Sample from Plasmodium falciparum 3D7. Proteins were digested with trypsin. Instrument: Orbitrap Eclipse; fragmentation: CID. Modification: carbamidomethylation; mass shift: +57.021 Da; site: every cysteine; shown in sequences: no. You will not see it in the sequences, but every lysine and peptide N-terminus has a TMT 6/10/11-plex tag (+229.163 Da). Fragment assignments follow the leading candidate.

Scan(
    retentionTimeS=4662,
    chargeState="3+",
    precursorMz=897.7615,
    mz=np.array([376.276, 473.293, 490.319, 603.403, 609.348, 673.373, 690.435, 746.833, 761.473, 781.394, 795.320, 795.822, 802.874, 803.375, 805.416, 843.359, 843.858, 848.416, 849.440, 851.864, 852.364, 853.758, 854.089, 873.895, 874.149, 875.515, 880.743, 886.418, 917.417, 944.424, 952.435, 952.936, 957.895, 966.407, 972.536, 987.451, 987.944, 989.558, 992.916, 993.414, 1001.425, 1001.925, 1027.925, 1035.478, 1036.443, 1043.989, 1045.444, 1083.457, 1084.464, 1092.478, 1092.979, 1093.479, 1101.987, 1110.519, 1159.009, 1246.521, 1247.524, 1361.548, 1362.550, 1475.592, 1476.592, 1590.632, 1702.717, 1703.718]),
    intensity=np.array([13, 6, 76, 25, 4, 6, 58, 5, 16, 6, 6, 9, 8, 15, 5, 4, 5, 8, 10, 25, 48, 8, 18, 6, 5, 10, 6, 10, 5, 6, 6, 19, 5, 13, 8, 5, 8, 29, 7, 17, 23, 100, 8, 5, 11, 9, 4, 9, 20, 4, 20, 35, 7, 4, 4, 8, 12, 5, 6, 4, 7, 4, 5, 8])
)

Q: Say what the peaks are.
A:
- y1, 376.276
- y2, 490.319
- y3, 603.403
- y4, 690.435
- y5, 761.473
- y6, 875.515
- y7, 989.558
- b4, 673.373
- b7, 1083.457
- b8, 1246.521
- b9, 1361.548
- b10, 1475.592
- b12, 1702.717
- y2-NH3, 473.293
- y7-NH3, 972.536
- b8 iso1, 1247.524
- b9 iso1, 1362.550
- b10 iso1, 1476.592
- b12 iso1, 1703.718

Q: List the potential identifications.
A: ESNIS(ph)NEYDNNINNASINK
Match probability: 98%

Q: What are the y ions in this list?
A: y1, y2, y3, y4, y5, y6 and y7.

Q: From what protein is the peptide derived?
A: Proteasome activator complex subunit 4, putative (PF3D7_0812100, Q8IAV6), residues 1728 to 1746.